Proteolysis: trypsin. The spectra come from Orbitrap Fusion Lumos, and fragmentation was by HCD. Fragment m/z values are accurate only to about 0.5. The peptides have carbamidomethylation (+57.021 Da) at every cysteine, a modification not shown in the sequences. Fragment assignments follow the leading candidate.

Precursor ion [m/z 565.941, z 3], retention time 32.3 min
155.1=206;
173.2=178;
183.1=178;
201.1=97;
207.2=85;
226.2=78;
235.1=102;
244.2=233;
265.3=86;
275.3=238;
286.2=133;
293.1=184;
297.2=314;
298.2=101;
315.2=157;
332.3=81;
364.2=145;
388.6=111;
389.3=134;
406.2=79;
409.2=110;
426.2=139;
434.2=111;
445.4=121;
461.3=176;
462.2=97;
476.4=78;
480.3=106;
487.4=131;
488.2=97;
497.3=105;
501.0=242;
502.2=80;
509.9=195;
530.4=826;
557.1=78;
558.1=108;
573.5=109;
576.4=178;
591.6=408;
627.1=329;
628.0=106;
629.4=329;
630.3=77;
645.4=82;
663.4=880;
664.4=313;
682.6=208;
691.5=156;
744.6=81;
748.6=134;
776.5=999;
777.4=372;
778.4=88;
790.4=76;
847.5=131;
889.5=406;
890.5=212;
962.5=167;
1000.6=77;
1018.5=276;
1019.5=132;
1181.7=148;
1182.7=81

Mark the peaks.
y2 +KK (275.3), y4 +AD (461.3), y5 +D (576.4), y6 +S (663.4), y6++ (332.3), y7 +L (776.5), y8 +I (889.5), y8++ (445.4), y9 +E (1018.5), y9++ (509.9), y10 +Y (1181.7), y10++ (591.6), y11++ +A (627.1), y12++ +E (691.5), y13++ +N (748.6), b2 +EA (201.1), b3 +N (315.2), y9-H2O (1000.6), y9-H2O++ (501.0), y12-H2O++ (682.6), b2-H2O (183.1), b4-H2O (426.2), b5-H2O (497.3), b7-NH3 (790.4), a2 (173.2), b3-H2O or y8+++ (297.2), y7++ or y10-H2O+++ (388.6), y6 M+1 (664.4), y7 M+1 (777.4), y8 M+1 (890.5), y9 M+1 (1019.5), y10 M+1 (1182.7)

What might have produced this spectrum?
- EANEAYEILSDADKK: 0.99

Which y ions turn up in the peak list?
y2, y4, y5, y6, y7, y8, y9, y10, y11, y12 and y13.